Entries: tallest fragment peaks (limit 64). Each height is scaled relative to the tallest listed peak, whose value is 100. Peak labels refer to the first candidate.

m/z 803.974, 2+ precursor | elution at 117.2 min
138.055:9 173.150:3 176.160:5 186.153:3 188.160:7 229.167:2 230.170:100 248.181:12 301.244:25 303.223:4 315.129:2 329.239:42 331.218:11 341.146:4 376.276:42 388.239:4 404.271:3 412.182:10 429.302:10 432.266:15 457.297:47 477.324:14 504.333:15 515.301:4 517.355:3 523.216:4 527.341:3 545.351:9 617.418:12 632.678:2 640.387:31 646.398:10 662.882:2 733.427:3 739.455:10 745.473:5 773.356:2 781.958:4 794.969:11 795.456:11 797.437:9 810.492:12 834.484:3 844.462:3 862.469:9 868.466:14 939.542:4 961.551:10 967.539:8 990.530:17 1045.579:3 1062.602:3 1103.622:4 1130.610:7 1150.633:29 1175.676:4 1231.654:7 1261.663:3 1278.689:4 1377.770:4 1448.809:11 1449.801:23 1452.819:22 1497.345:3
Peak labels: 376.28: y1, 504.33: y2, 617.42: y3, 745.47: y4, 961.55: y6, 1062.60: y7, 1175.68: y8, 331.22: b1, 432.27: b2, 545.35: b3, 646.40: b4, 733.43: b5, 862.47: b6, 990.53: b7, 1103.62: b8, 1045.58: y7-NH3, 527.34: b3-H2O, 844.46: b6-H2O, 303.22: a1, 404.27: a2, 517.36: a3, 794.97: parent-H2O(2+), 795.46: parent-NH3(2+), 230.17: tag ion
Top candidate: [+229.1629]-TTLTSEQIQK[+229.1629]
Match confidence: confident
Alternatives: none
Modifications: a TMT 6/10/11-plex tag on the N-terminus and a TMT 6/10/11-plex tag on K10
Formula: C64[13C]8H125N15[15N]2O23
Explained intensity: 42%
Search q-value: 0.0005
Protein match: Collagen alpha-3(VI) chain (COL6A3, P12111)
Taxon: Homo sapiens
Peptide ends: one end was not made by the enzyme
Stretches of unproven order: none

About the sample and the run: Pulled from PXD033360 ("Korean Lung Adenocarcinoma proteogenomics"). Sample origin: Homo sapiens. Recorded for this sample: material: lung tissue; clinical group: never-smoker lung adenocarcinoma without EGFR or ALK alteration; extract: tryptic peptides, high-pH reversed-phase fraction, global proteome; fraction: 20. The protease used was trypsin. Tandem mass spectra were obtained on Q Exactive by means of HCD fragmentation.